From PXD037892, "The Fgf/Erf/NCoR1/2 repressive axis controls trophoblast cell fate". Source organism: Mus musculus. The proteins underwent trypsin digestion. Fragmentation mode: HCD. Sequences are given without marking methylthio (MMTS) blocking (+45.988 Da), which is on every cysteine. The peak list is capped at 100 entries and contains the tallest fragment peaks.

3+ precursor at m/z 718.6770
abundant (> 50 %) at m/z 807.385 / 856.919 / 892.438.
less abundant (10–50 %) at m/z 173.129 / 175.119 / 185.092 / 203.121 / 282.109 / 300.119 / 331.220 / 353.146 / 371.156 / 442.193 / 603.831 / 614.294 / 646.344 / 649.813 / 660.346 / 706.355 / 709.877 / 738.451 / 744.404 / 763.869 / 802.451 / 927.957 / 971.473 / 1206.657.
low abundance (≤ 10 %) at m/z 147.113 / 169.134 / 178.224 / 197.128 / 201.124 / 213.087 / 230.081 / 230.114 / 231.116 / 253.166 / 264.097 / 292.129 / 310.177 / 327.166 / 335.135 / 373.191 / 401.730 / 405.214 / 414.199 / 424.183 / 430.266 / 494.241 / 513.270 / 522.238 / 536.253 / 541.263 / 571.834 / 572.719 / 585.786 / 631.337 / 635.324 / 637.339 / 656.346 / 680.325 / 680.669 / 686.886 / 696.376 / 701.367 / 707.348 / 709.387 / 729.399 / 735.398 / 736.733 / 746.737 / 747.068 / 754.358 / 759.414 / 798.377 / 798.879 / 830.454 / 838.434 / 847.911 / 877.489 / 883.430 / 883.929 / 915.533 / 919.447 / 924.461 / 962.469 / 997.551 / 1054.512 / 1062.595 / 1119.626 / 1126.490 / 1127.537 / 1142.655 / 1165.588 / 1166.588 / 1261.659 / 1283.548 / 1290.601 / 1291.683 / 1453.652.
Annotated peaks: 175.119 [y1 +R] | 331.220 [y2 +R] | 971.473 [y8] | 585.786 [y11++ +GAA] | 614.294 [y12++ +G] | 649.813 [y13++ +A] | 706.355 [y14++ +L] | 763.869 [y15++ +D] | 807.385 [y16++ +S] | 856.919 [y17++ +V] | 892.438 [y18++ +A] | 927.957 [y19++ +A] | 213.087 [b2 +DP] | 300.119 [b3 +S] | 371.156 [b4 +A] | 442.193 [b5 +A] | 541.263 [b6 +V] | 798.377 [y16-H2O++] | 798.879 [y16-NH3++] | 847.911 [y17-H2O++] | 883.430 [y18-H2O++] | 883.929 [y18-NH3++] | 919.447 [y19-NH3++] | 962.469 [y20-H2O++] | 282.109 [b3-H2O] | 353.146 [b4-H2O] | 424.183 [b5-H2O] | 185.092 [a2] | 414.199 [a5] | 513.270 [a6] | 230.114 [SAA internal] | 327.166 [PSAA internal]
Peptide candidates: {"DPSAAVSDLAGGAAHTESADRR": 0.99}
Modified residues: none
Theoretical neutral mass: 2153.0097 Da
Precursor mass error: -0.3 ppm
Backbone bonds with an ion: 13 of 21
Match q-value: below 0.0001
From protein: Protein ELYS (Ahctf1, Q8CJF7)
Position in protein: 2036-2057
Organism: Mus musculus
Observed mass: 2153.009 Da
Stretches of unproven order: D1-P2, G12-A14, H15-D20
Apparently also in the isolation window: MVSGFIPM(+15.99)KPSVK (2+, m/z 718.89): 147.113 [y1] | 231.116 [b2] | 430.266 [y4] | 522.238 [b5] | 635.324 [b6] | 802.451 [y7] | 915.533 [y8] | 1062.595 [y9] | 1119.626 [y10] | 1206.657 [y11]